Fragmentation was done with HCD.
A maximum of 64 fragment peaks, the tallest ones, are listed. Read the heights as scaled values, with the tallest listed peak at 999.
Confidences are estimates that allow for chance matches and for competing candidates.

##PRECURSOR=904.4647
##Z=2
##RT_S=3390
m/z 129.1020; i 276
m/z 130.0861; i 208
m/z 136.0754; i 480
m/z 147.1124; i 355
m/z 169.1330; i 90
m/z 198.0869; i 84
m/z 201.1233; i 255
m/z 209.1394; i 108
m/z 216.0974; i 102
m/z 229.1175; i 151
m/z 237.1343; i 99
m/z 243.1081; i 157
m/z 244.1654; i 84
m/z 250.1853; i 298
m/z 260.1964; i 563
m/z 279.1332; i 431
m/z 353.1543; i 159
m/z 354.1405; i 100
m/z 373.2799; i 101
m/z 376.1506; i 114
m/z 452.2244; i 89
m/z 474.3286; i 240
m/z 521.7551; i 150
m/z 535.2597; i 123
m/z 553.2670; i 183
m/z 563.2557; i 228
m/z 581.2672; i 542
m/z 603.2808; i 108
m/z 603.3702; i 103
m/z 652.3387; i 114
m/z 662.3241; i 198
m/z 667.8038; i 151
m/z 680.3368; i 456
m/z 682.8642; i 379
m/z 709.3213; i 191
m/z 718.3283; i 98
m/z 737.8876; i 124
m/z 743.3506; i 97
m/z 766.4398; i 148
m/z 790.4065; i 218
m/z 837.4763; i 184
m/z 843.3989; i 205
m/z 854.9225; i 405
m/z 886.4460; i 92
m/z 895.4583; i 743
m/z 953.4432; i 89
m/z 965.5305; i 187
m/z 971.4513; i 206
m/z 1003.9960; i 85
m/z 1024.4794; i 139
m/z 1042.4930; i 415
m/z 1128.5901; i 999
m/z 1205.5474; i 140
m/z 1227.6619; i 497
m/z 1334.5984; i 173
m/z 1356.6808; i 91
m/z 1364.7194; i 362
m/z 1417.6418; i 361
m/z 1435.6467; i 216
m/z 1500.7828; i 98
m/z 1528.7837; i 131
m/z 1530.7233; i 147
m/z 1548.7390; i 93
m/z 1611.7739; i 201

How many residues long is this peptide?
It has 15 residues.

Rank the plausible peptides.
EVSQHVYQAYETILK (99%)

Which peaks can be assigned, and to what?
mz,ion
129.1020,y1-H2O
130.0861,y1-NH3
136.0754,imm Y
147.1124,y1
198.0869,internal SQ-H2O
201.1233,a2
209.1394,internal HV-CO
216.0974,internal SQ
229.1175,b2
237.1343,internal HV
260.1964,y2
353.1543,internal SQH
373.2799,y3
452.2244,internal VSQH
474.3286,y4
521.7551,b9^2
563.2557,b5-H2O
581.2672,b5
603.2808,b10^2
603.3702,y5
652.3387,a6
662.3241,b6-H2O
667.8038,b11^2
680.3368,b6
682.8642,y11^2
709.3213,b12-H2O^2
718.3283,b12^2
737.8876,y12-H2O^2
766.4398,y6
790.4065,y13^2
837.4763,y7
843.3989,b7
895.4583,precursor-H2O^2
953.4432,b8-H2O
965.5305,y8
971.4513,b8
1024.4794,b9-H2O
1042.4930,b9
1128.5901,y9
1205.5474,b10
1227.6619,y10
1334.5984,b11
1364.7194,y11
1417.6418,b12-H2O
1435.6467,b12
1530.7233,b13-H2O
1548.7390,b13

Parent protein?
AP-1 complex subunit beta-1 (AP1B1, Q10567), residues 934 to 948.

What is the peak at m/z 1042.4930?
That's b9 at m/z 1042.4930, in other words the first 9 residues (EVSQHVYQA), charge 1+.